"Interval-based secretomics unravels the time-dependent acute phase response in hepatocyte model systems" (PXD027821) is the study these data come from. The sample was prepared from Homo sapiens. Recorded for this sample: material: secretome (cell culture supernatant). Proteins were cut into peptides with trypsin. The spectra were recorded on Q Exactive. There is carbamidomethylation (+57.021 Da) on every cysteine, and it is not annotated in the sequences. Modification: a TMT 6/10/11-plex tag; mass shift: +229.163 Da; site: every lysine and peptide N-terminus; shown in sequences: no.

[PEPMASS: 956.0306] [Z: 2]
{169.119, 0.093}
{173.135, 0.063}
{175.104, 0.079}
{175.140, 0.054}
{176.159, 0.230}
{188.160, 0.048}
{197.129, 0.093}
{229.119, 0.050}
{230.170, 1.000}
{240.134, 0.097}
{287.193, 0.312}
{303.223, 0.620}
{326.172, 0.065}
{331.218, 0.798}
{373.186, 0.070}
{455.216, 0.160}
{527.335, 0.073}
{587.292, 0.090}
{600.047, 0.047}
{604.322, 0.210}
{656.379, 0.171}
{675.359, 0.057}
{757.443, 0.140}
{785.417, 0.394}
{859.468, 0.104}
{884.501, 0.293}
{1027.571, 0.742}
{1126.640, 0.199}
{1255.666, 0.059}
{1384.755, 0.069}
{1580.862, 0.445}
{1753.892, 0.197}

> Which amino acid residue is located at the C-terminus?
That is arginine (R).

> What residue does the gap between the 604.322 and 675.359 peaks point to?
The match is alanine (A): gap 71.037, residue mass 71.037.

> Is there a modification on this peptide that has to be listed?
None.

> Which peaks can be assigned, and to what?
y5 at 604.322; y6 +A at 675.359; y8 +AI at 859.468; y10 +PA at 1027.571; y11 +V at 1126.640; y12 +E at 1255.666; y15 +PVE at 1580.862; b1 +T at 331.218; b3 +PV at 527.335; b4 +E at 656.379; b5 +E at 785.417; b6 +V at 884.501; y5-NH3 at 587.292; a1 at 303.223; internal PV at 197.129; internal VE at 229.119; internal PAA at 240.134; internal PVE at 326.172; internal PFQ at 373.186; internal PVEE at 455.216; cleaved tag at 230.170

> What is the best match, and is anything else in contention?
- TPVEEVPAAIAPFQGR, probability 99%